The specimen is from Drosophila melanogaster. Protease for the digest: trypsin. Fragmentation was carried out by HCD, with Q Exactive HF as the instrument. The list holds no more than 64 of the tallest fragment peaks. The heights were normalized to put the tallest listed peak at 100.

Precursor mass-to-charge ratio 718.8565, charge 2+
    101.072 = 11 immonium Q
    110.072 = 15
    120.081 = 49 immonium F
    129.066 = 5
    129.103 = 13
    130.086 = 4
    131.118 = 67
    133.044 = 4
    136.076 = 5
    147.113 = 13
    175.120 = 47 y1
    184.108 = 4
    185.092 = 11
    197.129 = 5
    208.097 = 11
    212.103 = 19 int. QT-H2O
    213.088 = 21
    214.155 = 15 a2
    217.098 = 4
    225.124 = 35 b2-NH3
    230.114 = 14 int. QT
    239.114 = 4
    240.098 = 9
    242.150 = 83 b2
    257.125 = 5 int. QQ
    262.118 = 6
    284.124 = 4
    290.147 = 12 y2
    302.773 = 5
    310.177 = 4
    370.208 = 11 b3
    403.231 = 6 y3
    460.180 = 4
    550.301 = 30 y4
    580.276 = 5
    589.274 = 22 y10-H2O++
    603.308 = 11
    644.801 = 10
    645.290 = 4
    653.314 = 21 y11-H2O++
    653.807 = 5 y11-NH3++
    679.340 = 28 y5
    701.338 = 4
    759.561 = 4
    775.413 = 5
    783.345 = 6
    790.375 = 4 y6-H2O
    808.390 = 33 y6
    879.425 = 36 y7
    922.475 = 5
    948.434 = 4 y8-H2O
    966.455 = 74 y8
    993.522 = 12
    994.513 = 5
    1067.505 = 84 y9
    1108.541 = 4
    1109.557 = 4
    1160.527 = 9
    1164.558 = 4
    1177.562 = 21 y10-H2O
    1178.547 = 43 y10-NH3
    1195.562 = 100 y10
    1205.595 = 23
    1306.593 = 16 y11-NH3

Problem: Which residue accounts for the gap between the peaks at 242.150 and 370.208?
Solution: For a gap of 128.058, the match is glutamine (Q), with residue mass 128.059.

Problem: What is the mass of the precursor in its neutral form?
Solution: Result 1435.698 Da; calc: (m/z − 1.00728) × 2.

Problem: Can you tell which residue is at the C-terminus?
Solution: Arginine (R).

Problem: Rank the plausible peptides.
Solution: LQQTSAEEFLDR
How sure: 99%

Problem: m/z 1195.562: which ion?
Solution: For m/z 1195.562, the assignment is y10: the last 10 residues (QTSAEEFLDR), charge 1+.

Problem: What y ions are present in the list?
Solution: y1, y2, y3, y4, y5, y6, y7, y8, y9 and y10.

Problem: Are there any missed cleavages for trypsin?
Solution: It has none.

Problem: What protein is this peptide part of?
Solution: RE28913p (anon2A5, Q9VES8), residues 55 to 66 (shared; other genes: 1).